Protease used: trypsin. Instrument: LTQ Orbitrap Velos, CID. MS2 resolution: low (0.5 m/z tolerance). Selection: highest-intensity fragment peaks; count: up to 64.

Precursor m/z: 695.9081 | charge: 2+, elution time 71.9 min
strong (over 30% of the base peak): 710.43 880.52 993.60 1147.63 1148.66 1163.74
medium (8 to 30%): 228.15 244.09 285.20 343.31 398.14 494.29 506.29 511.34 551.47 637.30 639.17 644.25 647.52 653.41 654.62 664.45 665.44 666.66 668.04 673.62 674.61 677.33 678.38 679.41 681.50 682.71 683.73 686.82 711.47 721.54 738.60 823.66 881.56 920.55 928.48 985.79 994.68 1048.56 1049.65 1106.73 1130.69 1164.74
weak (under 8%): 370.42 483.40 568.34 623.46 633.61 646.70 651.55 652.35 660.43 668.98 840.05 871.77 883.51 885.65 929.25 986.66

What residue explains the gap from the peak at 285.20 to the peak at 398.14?
The distance between the peaks is 112.94, which fits the residue mass of leucine or isoleucine (L/I), 113.08.

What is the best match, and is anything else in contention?
NIGIIGLGFYVPK (confidence 99%)

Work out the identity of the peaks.
ion	m/z
b2	228.15
y2	244.09
b3	285.20
y3	343.31
b4	398.14
a5	483.40
b5-NH3	494.29
y4	506.29
b5	511.34
b6	568.34
y12^2+	639.17
y5	653.41
b7-NH3	664.45
b7-NH3 M+1	665.44
b7	681.50
prec-H2O^2+	686.82
y6	710.43
y6 M+1	711.47
b8-NH3	721.54
b8	738.60
y8	880.52
y8 M+1	881.56
b9	885.65
y9	993.60
y9 M+1	994.68
b10	1048.56
b10 M+1	1049.65
y10	1106.73
b11-NH3	1130.69
b11	1147.63
b11 M+1	1148.66
y11	1163.74
y11 M+1	1164.74

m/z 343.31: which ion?
m/z 343.31 is assigned as y3, that is, the last 3 residues (VPK), charge 1+.

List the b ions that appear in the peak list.
b2, b3, b4, b5, b6, b7, b8, b9, b10 and b11.